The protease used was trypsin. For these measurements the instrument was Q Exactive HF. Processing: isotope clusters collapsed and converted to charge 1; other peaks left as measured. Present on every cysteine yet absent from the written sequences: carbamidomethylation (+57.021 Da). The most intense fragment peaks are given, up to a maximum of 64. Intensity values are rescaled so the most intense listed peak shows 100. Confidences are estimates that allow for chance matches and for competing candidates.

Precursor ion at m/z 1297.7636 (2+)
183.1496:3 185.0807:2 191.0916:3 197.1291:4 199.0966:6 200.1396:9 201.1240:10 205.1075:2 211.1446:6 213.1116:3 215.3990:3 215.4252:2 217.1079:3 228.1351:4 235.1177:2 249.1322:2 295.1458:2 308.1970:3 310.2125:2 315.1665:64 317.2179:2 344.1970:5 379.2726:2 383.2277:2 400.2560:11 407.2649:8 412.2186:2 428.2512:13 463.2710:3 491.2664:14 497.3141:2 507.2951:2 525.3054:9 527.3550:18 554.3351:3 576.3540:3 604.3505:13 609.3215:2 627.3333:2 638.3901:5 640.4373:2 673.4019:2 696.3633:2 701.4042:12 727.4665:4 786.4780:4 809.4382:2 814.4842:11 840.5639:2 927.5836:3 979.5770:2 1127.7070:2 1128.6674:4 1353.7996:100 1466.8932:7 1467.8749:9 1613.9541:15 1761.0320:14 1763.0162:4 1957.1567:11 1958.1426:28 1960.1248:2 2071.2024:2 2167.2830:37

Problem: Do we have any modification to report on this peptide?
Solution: No, nothing to report.

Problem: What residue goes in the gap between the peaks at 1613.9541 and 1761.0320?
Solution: Gap: 147.0779 | Match: phenylalanine (F) | Residue mass: 147.0684

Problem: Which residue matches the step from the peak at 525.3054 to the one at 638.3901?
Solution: The separation is 113.0847, consistent with leucine or isoleucine (L/I) at residue mass 113.0841.

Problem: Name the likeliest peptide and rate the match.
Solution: SINIPLPVFFIPESLSLSLPLVAK
Estimated probability: 99%
Also possible: none found

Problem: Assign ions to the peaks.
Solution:
183.15: int(IP-CO)
197.13: int(PV)
200.14: y2-H2O
201.12: b2
211.14: int(IP)
228.14: int(IN)
295.15: int(FF)
308.20: int(PLP)
310.21: int(LPV)
315.17: b3
317.22: y3
344.20: int(PVF)
400.26: a4
407.26: int(PLPV)
428.25: b4
491.27: int(PVFF)
507.30: b5-H2O
525.31: b5
527.36: y5
554.34: int(PLPVF)
604.35: int(PVFFI)
627.33: int(PESLSL)
638.39: b6
640.44: y6
701.40: int(PLPVFF)
727.47: y7
840.56: y8
927.58: y9
1127.71: y11
1128.67: b10
1353.80: y13
1466.89: y14
1613.95: y15
1761.03: y16
1957.16: y18
2167.28: y20

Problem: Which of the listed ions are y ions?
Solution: y3, y5, y6, y7, y8, y9, y11, y13, y14, y15, y16, y18 and y20.

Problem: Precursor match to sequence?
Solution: Calculated m/z 1297.7640 implies an error of -0.3 ppm.